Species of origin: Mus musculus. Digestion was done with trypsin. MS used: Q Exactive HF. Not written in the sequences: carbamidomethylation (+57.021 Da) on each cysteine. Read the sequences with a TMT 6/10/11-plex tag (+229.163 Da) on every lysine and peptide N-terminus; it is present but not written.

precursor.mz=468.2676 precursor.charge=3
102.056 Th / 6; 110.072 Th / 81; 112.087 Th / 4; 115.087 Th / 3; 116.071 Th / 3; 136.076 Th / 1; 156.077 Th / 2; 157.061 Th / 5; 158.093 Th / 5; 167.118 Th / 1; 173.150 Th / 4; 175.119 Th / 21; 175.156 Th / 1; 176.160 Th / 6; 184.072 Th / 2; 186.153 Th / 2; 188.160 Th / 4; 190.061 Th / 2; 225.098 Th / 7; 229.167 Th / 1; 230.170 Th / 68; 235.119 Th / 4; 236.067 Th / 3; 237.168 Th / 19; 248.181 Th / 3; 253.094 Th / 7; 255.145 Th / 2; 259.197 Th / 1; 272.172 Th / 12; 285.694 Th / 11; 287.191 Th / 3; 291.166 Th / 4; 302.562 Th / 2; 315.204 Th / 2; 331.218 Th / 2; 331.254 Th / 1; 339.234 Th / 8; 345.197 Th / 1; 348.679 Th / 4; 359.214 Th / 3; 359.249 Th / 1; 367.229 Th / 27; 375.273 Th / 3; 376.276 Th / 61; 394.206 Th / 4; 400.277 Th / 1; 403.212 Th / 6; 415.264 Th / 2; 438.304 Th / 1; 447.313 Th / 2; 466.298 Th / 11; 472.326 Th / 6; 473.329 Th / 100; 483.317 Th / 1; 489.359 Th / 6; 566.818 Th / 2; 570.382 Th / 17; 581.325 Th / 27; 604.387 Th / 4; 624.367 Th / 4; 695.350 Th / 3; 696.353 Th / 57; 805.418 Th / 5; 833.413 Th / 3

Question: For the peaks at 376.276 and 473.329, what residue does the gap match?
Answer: For a gap of 97.053, the match is proline (P), with residue mass 97.053.

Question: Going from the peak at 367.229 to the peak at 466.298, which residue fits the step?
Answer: The peaks are 99.069 apart, matching valine (V) with residue mass 99.068.

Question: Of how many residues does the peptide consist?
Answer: It contains 8 residues.

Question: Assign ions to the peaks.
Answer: 376.276 y1, 473.329 y2, 237.168 y2^2, 570.382 y3, 285.694 y3^2, 367.229 b1, 466.298 b2, 581.325 b3, 291.166 b3^2, 696.353 b4, 348.679 b4^2, 833.413 b5, 359.249 y1-NH3, 339.234 a1, 438.304 a2, 805.418 a5, 225.098 DH-CO internal, 235.119 HP internal, 253.094 DH internal, 110.072 imm H, 230.170 cleaved tag

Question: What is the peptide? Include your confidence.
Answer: HVDDHPPK
Confidence: 99%
Runners-up: n/a